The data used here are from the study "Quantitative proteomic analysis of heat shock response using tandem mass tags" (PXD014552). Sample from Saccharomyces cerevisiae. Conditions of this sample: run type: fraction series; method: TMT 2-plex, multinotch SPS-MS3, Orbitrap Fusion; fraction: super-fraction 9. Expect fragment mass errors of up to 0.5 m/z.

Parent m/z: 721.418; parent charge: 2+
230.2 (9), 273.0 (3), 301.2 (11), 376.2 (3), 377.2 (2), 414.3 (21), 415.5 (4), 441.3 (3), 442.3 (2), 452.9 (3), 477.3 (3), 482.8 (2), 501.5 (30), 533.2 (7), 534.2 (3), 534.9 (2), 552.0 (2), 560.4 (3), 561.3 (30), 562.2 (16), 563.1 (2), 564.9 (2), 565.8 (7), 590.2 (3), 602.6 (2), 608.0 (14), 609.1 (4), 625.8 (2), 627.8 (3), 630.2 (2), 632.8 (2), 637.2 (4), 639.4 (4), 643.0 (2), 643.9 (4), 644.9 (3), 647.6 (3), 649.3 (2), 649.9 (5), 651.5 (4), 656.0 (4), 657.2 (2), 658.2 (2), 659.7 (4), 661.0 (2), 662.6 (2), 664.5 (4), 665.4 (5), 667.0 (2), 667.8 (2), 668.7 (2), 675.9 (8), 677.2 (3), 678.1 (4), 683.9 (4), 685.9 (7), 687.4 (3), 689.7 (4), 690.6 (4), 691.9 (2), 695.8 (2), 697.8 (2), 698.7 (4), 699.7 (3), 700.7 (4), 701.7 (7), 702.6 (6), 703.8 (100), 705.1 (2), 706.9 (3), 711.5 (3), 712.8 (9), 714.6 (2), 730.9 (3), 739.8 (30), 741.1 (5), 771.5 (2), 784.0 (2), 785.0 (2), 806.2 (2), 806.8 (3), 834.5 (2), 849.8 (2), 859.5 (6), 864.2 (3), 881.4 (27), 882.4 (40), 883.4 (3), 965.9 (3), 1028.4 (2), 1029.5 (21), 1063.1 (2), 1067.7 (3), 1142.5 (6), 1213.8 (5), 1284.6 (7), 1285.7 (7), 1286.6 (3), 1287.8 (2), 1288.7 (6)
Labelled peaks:
y1 +K[+229.1629]: 376.2
y2 +T: 477.3
y3 +C[+57.0215]: 637.2
y5 +PF: 881.4
y6 +F: 1028.4
b1 +[+229.1629]-A: 301.2
b2 +L: 414.3
b3 +F: 561.3
Peptide call: [+229.1629]-ALFPFC[+57.0215]TK[+229.1629] (99%)
Modifications: a TMT 6/10/11-plex tag on the N-terminus, carbamidomethylation on C6 and a TMT 6/10/11-plex tag on K8; Molecular formula: C63[13C]8H110N12[15N]2O15S; Calculated mass: 1440.8205 Da; Explained intensity: 16%; Cleavages seen: 6 of 7; Organism: Saccharomyces cerevisiae; Neutral mass: 1440.821 Da; Residues the ladder does not order: P4-F5